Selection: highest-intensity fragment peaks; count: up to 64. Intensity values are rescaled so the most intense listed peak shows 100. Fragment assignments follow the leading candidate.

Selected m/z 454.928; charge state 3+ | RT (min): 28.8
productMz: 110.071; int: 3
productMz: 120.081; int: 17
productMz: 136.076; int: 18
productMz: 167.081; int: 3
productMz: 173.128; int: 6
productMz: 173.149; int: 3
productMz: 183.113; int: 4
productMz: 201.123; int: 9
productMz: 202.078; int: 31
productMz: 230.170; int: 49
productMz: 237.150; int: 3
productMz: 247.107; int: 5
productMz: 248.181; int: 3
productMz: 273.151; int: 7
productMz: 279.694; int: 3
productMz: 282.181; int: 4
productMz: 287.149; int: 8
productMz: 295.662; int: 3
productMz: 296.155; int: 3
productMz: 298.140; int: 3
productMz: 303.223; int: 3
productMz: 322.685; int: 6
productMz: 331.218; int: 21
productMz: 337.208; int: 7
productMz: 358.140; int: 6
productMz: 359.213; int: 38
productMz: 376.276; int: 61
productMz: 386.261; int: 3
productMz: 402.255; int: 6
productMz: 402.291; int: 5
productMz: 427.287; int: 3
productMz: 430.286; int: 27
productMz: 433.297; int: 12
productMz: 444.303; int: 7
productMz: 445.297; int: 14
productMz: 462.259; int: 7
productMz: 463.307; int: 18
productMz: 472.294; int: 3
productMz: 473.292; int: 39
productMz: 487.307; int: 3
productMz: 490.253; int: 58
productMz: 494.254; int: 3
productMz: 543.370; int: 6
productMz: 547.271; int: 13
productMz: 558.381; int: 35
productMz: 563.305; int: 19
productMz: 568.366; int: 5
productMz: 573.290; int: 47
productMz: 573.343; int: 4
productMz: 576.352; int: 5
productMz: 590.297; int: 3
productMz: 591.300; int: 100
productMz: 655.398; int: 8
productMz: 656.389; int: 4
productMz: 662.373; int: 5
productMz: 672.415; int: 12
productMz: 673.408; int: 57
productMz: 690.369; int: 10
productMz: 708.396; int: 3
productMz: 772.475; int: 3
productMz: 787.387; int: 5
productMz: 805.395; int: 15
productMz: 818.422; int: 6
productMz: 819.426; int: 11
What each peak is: 591.300 is b3+ | 376.276 is y1+ | 490.253 is b2+ | 673.408 is y4+ | 230.170 is whole tag | 573.290 is b3-H2O+ | 359.213 is b1+ | 558.381 is y3+ | 331.218 is a1+ | 563.305 is a3+ | 805.395 is b5+ | 445.297 is y2+ | 690.369 is b4+ | 201.123 is internal-TV | 655.398 is y4-H2O+ | 462.259 is a2+ | 337.208 is y4++ | 173.128 is internal-TV-CO | 662.373 is a4+ | 787.387 is b5-H2O+ | 183.113 is internal-IS[Dehydrated] | 298.140 is internal-DIS[Dehydrated] | 427.287 is y2-H2O+ | 279.694 is y3++ | 772.475 is y5+
Best match: [TMT6plex]-EMTVDIS[Dehydrated]K[TMT6plex]
Conf.: probable, 90%
Other contenders: nothing close
Modified residues: a TMT 6/10/11-plex tag on the N-terminus, dehydration on S7 and a TMT 6/10/11-plex tag on K8
Explained intensity: 64%
Cleavages seen: 7 of 7
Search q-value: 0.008
Source protein: S9 family peptidase (EU348_11230, A0A411DMX8)
Measured neutral mass: 1361.762 Da

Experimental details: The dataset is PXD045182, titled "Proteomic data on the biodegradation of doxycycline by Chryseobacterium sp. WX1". Source organism: Chryseobacterium sp. P567. Protein digestion was performed with trypsin. The measurements used Orbitrap Exploris 480 as the mass spectrometer and HCD for fragmentation.